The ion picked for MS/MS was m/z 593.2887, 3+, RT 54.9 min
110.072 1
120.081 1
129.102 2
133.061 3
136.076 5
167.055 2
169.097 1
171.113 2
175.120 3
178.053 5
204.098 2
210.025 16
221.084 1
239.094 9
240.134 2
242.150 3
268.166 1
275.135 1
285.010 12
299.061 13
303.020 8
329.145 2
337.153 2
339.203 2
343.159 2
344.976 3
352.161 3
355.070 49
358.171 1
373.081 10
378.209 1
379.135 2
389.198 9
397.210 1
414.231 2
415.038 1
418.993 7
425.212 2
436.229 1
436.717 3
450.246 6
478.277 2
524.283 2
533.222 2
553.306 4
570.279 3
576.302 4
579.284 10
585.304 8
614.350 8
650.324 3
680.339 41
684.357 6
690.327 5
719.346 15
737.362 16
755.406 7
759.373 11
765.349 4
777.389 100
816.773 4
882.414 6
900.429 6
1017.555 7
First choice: LQVHDGSYTPTEQFR
Posterior probability: 0.99
Mods: none | Formula: C78H116N22O26 | Calculated monoisotopic mass: 1776.8431 Da | Share of listed intensity explained: 50% | From protein: Uncharacterized protein (CHLRE_12g556250v5, A8IYS5) | Location: 138-152 | Species: Chlamydomonas reinhardtii | Observed mass: 1776.844 Da | Residues whose order the peaks leave open: L1-Q2, V3-H4, D5-G6, Q13-F14
Peak identities:
175.120: y(1)+
450.246: y(3)+
579.284: y(4)+
680.339: y(5)+
777.389: y(6)+
389.198: y(6)++
242.150: b(2)+
478.277: b(4)+
650.324: b(6)+
737.362: b(7)+
900.429: b(8)+
759.373: y(6)-H2O+
719.346: b(7)-H2O+
882.414: b(8)-H2O+
352.161: internal VHD
110.072: imm(H)
120.081: imm(F)
136.076: imm(Y)

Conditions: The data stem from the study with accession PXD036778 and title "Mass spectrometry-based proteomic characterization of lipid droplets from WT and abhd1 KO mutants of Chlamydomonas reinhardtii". The sample under study is from Chlamydomonas reinhardtii. Conditions of this sample: material: isolated lipid droplets; treatment: nitrogen starvation; genotype: abhd1-2 knockout. enzyme=trypsin. Spectra were acquired on Q Exactive HF.